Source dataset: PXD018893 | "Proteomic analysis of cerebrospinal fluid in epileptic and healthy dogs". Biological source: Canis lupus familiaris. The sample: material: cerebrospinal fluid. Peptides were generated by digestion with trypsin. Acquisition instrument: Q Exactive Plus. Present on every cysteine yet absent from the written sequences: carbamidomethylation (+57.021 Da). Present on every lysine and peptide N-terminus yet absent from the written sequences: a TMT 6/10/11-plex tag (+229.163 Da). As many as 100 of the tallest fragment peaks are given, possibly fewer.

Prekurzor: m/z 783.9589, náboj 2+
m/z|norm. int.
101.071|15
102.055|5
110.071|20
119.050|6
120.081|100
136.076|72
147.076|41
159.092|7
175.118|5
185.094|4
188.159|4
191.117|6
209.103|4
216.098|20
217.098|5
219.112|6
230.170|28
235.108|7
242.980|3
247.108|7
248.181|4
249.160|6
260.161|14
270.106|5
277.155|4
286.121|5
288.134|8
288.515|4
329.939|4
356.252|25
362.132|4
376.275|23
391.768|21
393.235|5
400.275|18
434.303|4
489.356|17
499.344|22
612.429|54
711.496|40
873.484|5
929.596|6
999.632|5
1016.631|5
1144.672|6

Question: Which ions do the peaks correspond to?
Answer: 101.071 is imm. Q; 120.081 is imm. F; 136.076 is imm. Y; 147.076 is y1; 191.117 is int. AF-CO; 216.098 is int. SQ; 217.098 is int. FS-H2O; 219.112 is int. AF; 230.170 is whole tag; 235.108 is int. FS; 249.160 is int. YL-CO; 260.161 is y2; 277.155 is int. YL; 400.275 is b2; 499.344 is b3; 612.429 is b4; 711.496 is b5; 929.596 is b7; 1016.631 is b8

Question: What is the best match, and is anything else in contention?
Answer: GLVLVAFSQYLQ
Estimated probability: 99%
Could also be: -

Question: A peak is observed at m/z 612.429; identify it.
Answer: Ion: b4. m/z: 612.429. Corresponds to the first 4 residues (GLVL), charge 1+.